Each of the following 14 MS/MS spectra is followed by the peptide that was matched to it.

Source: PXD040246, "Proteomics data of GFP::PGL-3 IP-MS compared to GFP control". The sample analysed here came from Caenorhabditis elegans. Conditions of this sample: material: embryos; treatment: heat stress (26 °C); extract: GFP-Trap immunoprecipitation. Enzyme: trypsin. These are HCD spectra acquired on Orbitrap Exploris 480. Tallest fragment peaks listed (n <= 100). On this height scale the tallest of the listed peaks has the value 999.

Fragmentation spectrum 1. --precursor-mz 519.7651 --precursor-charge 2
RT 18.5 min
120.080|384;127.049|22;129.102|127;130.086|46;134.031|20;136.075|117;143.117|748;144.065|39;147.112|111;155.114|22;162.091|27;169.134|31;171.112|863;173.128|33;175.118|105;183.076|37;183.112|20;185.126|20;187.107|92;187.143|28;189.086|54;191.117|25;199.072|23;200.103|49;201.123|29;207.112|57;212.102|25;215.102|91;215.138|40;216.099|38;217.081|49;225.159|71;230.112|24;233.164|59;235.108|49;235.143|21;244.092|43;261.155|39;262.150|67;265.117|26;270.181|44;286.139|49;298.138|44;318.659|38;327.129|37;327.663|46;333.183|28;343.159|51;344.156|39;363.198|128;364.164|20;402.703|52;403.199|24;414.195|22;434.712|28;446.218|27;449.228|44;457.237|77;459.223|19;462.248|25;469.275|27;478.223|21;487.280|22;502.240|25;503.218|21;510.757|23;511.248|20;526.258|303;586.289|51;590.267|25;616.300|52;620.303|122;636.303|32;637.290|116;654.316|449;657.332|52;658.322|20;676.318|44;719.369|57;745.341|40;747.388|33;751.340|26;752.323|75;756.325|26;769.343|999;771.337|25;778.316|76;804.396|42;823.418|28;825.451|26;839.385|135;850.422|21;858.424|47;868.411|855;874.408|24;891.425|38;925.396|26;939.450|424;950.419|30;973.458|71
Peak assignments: 769.343 y6, 171.112 b2, 868.411 y7, 143.117 a2, 654.316 y5, 939.450 y8, 526.258 y4, 363.198 y3, 136.075 immonium Y, 637.290 y5-17, 175.118 y1, 187.107 internal-VD-28, 215.102 internal-VD, 752.323 y6-17, 262.150 y2, 189.086 internal-TS, 343.159 internal-VDQ, 286.139 internal-AVD, 327.663 y5^2+, 270.181 b3, 676.318 b6, 244.092 internal-DQ, 216.099 internal-DQ-28, 318.659 y5-18^2+, 636.303 y5-18, 434.712 y7^2+, 265.117 internal-YT, 751.340 y6-18, 510.757 precursor-18^2+, 414.195 internal-AVDQ, 511.248 precursor-17^2+, 658.322 b6-18
Best candidate: VAVDQYTSR
Conf.: 0.99

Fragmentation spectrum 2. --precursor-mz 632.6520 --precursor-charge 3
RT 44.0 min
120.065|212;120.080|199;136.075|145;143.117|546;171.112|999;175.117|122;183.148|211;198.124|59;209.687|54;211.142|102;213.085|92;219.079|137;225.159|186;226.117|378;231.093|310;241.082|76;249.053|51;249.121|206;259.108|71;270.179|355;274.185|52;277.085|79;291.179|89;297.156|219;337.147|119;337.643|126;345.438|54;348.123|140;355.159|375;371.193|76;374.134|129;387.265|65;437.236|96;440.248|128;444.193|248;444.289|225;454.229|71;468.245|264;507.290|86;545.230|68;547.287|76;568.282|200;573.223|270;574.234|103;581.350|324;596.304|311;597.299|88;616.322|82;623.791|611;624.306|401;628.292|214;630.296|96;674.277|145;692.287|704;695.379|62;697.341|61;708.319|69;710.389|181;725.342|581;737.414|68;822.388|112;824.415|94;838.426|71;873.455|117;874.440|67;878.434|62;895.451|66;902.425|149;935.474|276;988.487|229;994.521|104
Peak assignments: 171.112 b2, 692.287 y6, 143.117 a2, 226.117 internal-PGA, 355.159 internal-QEP, 270.179 b3, 596.304 internal-PGAEIQ, 231.093 y2-18, 468.245 internal-IQEP, 297.156 internal-PQA, 628.292 y6-64, 120.065 y1, 902.425 y8, 674.277 y6-18, 348.123 internal-AM(+15.99)E, 337.147 internal-QEP-18, 994.521 b10, 437.236 internal-EPLP, 507.290 internal-PLPQA, 371.193 internal-EIQ, 838.426 y8-64, 737.414 b8
Best candidate: AVVPGAEIQEPLPQAM(+15.99)ET
Conf.: 0.90

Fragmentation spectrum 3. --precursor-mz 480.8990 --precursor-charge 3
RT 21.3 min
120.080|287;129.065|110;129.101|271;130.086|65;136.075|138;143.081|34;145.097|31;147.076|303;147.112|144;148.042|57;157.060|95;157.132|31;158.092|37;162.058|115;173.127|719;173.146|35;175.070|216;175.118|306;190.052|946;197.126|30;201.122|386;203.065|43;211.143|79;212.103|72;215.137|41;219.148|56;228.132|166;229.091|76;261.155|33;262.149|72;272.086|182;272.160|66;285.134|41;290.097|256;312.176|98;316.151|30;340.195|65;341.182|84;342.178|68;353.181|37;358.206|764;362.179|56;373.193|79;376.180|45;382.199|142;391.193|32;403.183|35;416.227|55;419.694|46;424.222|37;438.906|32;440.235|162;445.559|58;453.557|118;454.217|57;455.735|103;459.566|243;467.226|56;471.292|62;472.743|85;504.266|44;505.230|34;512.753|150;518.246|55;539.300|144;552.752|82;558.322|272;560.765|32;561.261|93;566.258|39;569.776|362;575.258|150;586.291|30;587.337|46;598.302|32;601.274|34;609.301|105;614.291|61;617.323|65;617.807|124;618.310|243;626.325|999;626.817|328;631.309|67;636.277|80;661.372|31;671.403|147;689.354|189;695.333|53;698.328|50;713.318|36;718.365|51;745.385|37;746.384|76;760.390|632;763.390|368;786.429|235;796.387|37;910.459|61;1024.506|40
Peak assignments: 190.052 b1, 763.390 y6, 569.776 y9^2+, 175.118 y1, 120.080 immonium F, 459.566 precursor-64^3+, 440.235 y3, 512.753 y8^2+, 539.300 y4, 382.199 y6^2+, 617.807 y10-17^2+, 162.058 a1, 609.301 y5-17, 455.735 y7^2+, 312.176 y2, 561.261 y9-17^2+, 373.193 y6-18^2+, 342.178 internal-LNN, 614.291 b5-64, 910.459 y7, 1024.506 y8, 158.092 y1-17, 745.385 y6-18, 353.181 b3-64, 560.765 y9-18^2+
Best candidate: (+42.01)-M(+15.99)LNNFHSVQHR
Conf.: 0.99

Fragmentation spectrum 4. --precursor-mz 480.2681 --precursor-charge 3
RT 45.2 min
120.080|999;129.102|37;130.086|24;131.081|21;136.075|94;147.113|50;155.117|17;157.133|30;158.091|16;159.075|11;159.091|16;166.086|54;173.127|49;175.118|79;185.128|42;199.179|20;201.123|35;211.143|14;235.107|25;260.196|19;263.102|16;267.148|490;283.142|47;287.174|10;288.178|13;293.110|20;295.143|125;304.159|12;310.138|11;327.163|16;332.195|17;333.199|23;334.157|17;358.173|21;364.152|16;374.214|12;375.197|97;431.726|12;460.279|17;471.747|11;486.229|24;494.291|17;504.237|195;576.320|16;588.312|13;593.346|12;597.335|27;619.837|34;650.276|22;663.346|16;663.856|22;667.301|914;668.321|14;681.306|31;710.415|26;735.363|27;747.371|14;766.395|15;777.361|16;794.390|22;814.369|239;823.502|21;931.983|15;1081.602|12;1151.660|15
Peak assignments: 147.113 y1, 173.127 a2, 129.102 y1-18, 201.123 b2, 619.837 y11^2+, 597.335 y5, 710.415 y6, 130.086 y1-17, 823.502 y7, 260.196 y2, 460.279 y4, 663.346 y12^2+, 576.320 y10^2+, 1151.660 y10
Best candidate: LSSAEQLLHEALK
Conf.: 0.90

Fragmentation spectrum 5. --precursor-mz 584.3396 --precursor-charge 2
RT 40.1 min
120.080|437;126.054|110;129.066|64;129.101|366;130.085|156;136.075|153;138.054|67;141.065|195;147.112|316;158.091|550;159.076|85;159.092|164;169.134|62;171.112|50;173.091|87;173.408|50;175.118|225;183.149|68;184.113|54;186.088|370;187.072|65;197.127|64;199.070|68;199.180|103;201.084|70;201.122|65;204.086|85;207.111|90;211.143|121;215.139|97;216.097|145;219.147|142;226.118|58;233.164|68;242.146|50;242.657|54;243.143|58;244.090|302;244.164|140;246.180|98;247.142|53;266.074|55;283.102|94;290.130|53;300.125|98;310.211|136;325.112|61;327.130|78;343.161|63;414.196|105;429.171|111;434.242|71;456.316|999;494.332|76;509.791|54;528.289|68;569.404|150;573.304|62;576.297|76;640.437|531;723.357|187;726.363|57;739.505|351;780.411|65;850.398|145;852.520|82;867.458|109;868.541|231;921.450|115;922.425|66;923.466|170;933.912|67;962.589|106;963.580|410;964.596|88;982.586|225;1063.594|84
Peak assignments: 456.316 y4, 158.091 a2, 640.437 y6, 186.088 b2, 129.101 y1-18, 739.505 y7, 147.112 y1, 868.541 y8, 982.586 y9, 130.085 y1-17, 569.404 y5, 310.211 internal-PLV, 429.171 b4, 414.196 internal-ANEV, 300.125 b3, 246.180 y2, 283.102 b3-17, 343.161 internal-NEV
Best candidate: NANEVAIPLVK
Conf.: 0.99

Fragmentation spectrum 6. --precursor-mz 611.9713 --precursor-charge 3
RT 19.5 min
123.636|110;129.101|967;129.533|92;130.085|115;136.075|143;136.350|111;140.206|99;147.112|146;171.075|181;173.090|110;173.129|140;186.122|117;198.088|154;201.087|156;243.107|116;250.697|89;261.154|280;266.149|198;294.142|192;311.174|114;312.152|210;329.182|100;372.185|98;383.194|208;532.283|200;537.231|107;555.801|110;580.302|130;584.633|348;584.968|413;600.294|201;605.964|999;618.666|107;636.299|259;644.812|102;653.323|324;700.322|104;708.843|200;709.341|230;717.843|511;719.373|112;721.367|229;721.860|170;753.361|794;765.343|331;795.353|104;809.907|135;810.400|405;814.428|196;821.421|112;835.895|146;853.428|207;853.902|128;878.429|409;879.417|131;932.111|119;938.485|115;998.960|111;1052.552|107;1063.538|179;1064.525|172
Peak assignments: 605.964 precursor-18^3+, 129.101 y1-18, 753.361 y13^2+, 717.843 y12^2+, 878.429 y7, 765.343 y6, 653.323 y11^2+, 261.154 y2, 636.299 y5, 709.341 y12-17^2+, 721.367 y13-64^2+, 312.152 b3-17, 383.194 b4-17, 853.428 y15^2+, 532.283 y9^2+, 708.843 y12-18^2+, 814.428 y7-64, 1063.538 y9, 201.087 internal-AE, 198.088 b2-18, 147.112 y1, 835.895 b15-17^2+, 809.907 y14^2+, 186.122 internal-GK, 243.107 internal-NQ, 130.085 y1-17, 311.174 b3-18, 821.421 y15-64^2+, 173.090 internal-AE-28, 537.231 y4, 644.812 y11-17^2+, 329.182 b3, 372.185 y3-18
Best candidate: QSLAENQGKLEVM(+15.99)ENK
Conf.: 0.99

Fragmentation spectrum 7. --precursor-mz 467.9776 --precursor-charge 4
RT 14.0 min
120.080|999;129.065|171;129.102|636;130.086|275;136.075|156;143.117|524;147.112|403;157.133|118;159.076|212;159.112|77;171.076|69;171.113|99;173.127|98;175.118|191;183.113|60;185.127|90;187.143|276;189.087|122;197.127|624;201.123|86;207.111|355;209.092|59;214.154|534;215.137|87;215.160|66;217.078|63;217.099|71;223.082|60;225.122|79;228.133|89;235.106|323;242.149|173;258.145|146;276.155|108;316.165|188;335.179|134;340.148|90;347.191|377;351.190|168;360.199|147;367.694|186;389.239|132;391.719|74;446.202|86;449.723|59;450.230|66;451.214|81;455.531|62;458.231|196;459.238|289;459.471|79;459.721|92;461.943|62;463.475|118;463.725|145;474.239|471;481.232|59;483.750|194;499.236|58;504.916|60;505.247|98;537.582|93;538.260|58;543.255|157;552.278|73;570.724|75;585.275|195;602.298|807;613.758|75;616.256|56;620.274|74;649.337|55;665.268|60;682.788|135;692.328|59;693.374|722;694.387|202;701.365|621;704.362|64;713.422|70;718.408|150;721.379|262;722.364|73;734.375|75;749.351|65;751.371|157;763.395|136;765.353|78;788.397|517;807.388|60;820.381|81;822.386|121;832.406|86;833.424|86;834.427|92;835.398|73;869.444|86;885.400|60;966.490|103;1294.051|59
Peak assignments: 129.102 y1-18, 214.154 a2, 147.112 y1, 130.086 y1-17, 483.750 y8^2+, 242.149 b2, 543.255 y14^3+, 258.145 y2-18, 463.725 precursor-17^4+, 682.788 b12-17^2+, 389.239 y3, 463.475 precursor-18^4+, 276.155 y2, 966.490 y8, 505.247 y13^3+ iso1, 340.148 b3-17, 869.444 y7, 225.122 b2-17, 613.758 b11-18^2+, 552.278 y9^2+, 885.400 b8-18, 504.916 y13^3+, 481.232 y12^3+
Best candidate: QIDASNHHPEDHVLEK
Conf.: 0.99

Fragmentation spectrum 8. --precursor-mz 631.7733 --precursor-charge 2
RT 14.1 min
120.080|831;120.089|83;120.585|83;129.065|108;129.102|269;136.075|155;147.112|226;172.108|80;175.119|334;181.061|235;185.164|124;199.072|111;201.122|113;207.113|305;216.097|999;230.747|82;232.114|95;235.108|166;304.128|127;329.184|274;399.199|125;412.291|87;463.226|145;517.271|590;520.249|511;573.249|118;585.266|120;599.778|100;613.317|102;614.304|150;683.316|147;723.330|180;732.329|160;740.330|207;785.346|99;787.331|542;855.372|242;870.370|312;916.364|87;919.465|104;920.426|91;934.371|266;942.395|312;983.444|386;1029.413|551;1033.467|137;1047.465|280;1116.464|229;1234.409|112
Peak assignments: 216.097 b2, 787.331 y6, 870.370 y7-64, 1047.465 y8, 329.184 b3, 129.102 y1-18, 934.371 y7, 147.112 y1, 723.330 y6-64, 136.075 immonium Y, 585.266 y4, 199.072 b2-17, 599.778 precursor-64^2+, 916.364 y7-18
Best candidate: SQLM(+15.99)SDYM(+15.99)QK
Conf.: 0.99

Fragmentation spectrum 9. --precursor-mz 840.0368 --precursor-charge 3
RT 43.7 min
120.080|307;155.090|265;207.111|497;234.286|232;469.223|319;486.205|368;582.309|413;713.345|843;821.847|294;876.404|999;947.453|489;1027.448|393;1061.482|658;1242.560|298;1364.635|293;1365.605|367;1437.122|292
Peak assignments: 876.404 y6, 713.345 y5, 1061.482 y8, 207.111 a2, 947.453 y7, 582.309 y4, 1027.448 b10, 486.205 b5, 469.223 y3, 120.080 immonium F, 821.847 b16^2+
Best candidate: SFGGHPSGWNQSNTNAYMLMYR
Conf.: 0.90

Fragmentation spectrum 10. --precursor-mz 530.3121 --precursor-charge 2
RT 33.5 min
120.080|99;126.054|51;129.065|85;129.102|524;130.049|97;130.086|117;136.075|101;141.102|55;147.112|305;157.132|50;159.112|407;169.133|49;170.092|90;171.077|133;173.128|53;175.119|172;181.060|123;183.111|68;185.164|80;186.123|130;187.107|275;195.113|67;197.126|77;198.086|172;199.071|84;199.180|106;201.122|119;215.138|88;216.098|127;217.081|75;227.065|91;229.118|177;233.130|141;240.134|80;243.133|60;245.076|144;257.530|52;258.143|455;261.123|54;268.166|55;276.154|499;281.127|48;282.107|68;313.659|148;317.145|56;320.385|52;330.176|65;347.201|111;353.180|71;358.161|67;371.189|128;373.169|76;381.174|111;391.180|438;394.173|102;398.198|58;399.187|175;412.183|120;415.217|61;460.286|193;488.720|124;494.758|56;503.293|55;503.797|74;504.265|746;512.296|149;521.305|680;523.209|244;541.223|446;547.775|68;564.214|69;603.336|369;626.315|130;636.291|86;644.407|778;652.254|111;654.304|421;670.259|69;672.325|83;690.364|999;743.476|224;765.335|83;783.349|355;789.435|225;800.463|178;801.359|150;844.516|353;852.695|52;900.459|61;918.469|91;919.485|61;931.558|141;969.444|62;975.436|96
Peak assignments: 644.407 y6, 521.305 precursor-18^2+, 844.516 y8, 743.476 y7, 460.286 y4, 399.187 b4-17, 175.119 y1, 198.086 b2-18, 931.558 y9, 216.098 b2, 347.201 y3, 199.071 b2-17, 330.176 y3-17, 398.198 b4-18, 317.145 b3
Best candidate: QSTVLALTAR
Conf.: 0.99

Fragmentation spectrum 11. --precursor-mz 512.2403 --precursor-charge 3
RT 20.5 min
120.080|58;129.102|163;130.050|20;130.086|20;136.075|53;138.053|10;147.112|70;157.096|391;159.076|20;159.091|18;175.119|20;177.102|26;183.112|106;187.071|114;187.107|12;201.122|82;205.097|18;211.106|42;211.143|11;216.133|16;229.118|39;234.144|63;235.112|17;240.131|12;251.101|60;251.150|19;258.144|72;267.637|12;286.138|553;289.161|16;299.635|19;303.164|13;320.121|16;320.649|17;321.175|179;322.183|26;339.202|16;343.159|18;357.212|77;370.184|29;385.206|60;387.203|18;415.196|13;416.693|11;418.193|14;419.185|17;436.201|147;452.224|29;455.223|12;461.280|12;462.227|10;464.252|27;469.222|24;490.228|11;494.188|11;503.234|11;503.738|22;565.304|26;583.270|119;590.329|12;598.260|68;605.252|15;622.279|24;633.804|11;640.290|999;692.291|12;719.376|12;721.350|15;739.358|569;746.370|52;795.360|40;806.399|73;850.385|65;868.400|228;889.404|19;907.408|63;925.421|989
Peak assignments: 129.102 y1-18, 806.399 y6, 147.112 y1, 598.260 b5, 322.183 b3, 469.222 b4, 130.086 y1-17, 251.150 b2, 299.635 b5^2+, 159.091 immonium W, 235.112 b4^2+, 590.329 y4, 461.280 y3, 719.376 y5
Best candidate: HLAM(+15.99)EMSEEWKK
Conf.: 0.90

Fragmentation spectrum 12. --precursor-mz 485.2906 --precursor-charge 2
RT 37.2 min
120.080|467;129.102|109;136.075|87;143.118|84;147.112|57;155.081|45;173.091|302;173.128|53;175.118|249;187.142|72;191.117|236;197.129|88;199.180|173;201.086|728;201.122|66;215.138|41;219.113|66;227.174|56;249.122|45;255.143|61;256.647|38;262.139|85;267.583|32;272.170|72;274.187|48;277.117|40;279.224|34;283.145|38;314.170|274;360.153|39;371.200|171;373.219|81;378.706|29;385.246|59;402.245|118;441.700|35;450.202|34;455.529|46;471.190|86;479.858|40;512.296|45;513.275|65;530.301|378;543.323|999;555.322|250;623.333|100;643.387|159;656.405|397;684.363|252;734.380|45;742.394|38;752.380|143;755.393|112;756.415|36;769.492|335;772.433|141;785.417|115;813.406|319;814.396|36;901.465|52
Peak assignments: 543.323 y5, 201.086 b2, 656.405 y6, 769.492 y7, 173.091 a2, 314.170 b3, 175.118 y1, 199.180 internal-LI-28, 197.129 internal-LT-18, 373.219 y3, 187.142 internal-LT-28, 272.170 y2, 255.143 y2-17, 385.246 y7^2+, 227.174 internal-LI, 215.138 internal-LT
Best candidate: AELIGLTPR
Conf.: 0.99

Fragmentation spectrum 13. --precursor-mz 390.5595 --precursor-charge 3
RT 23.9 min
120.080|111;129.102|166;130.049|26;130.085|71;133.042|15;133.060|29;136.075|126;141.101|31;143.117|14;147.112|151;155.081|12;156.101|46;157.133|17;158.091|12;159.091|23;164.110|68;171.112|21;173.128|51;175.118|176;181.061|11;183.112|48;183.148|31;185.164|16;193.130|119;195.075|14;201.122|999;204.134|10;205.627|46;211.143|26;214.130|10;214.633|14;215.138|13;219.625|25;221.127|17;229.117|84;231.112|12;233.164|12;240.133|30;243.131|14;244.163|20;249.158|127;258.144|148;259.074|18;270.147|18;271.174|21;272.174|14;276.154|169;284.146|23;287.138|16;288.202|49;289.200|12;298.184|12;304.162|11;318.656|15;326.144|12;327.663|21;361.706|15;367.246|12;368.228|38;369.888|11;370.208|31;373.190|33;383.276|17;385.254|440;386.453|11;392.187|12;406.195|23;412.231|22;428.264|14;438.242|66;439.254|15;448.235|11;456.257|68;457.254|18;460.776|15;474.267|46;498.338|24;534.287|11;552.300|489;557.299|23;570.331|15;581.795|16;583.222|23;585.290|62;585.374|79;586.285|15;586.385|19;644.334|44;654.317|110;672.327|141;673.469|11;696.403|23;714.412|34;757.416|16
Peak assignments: 385.254 y3, 175.118 y1, 672.327 b6, 193.130 y3^2+, 654.317 b6-18, 585.374 y5, 456.257 b4, 438.242 b4-18, 288.202 y2, 644.334 a6, 368.228 y3-17, 714.412 y6, 219.625 b4-18^2+, 498.338 y4, 696.403 y6-18, 284.146 b5-18^2+, 271.174 y2-17, 327.663 b6-18^2+, 158.091 y1-17, 367.246 y3-18
Best candidate: RTPTESLPLR
Conf.: 0.99

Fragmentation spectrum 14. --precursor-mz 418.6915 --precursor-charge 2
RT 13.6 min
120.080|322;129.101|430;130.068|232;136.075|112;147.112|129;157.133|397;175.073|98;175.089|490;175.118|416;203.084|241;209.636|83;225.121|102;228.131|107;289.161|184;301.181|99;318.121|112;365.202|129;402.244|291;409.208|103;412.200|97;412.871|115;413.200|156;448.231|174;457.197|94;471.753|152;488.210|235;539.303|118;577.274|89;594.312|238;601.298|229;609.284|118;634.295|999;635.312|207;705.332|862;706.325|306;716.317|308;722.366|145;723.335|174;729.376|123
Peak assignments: 634.295 y5, 705.332 y6, 175.089 a2, 175.118 y1, 203.084 b2, 448.231 y3, 318.121 y2-17, 577.274 y4
Best candidate: MAGEIC(+57.02)R
Conf.: 0.99